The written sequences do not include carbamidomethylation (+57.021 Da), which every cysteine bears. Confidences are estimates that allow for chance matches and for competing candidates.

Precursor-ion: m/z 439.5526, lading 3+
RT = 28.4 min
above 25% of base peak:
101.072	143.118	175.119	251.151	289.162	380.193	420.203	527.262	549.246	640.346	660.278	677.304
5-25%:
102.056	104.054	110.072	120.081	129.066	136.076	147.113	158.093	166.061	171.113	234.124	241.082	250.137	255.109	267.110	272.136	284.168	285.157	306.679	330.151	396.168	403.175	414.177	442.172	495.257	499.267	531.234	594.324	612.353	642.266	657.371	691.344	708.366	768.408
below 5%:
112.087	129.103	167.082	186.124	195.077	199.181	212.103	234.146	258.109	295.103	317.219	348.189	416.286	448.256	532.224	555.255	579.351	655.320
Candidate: IHEFLQEMNR [99%]
Modified residues: none; Chemical formula: C57H89N17O17S; Explained intensity: 74%; Backbone bonds with an ion: 8 of 9; Protein: Alpha,alpha-phosphotrehalase (treC, A0A6L9JQR8); Observed mass: 1315.636 Da
What each peak is:
y4	549.246
b4	527.262
b3	380.193
y5-NH3	660.278
y3	420.203
b2	251.151
immonium Q	101.072
b5	640.346
y2	289.162
y5	677.304
y1	175.119
a4	499.267
immonium E	102.056
y2-NH3	272.136
y5-H2O 2+	330.151
immonium F	120.081
immonium M	104.054
a5	612.353
immonium H	110.072
y4-H2O	531.234
int HEF	414.177
b6	768.408
int HE	267.110
int HEF-H2O	396.168
y3-NH3	403.175
y1-NH3	158.093
int QE	258.109
y4-NH3	532.224
immonium R-NH3	112.087

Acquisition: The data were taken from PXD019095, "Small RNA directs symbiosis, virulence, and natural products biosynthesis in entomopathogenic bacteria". Species of origin: Photorhabdus laumondii. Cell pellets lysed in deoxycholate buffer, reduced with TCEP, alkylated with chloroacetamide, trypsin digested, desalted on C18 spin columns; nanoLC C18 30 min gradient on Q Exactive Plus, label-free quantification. Cleavage enzyme: trypsin.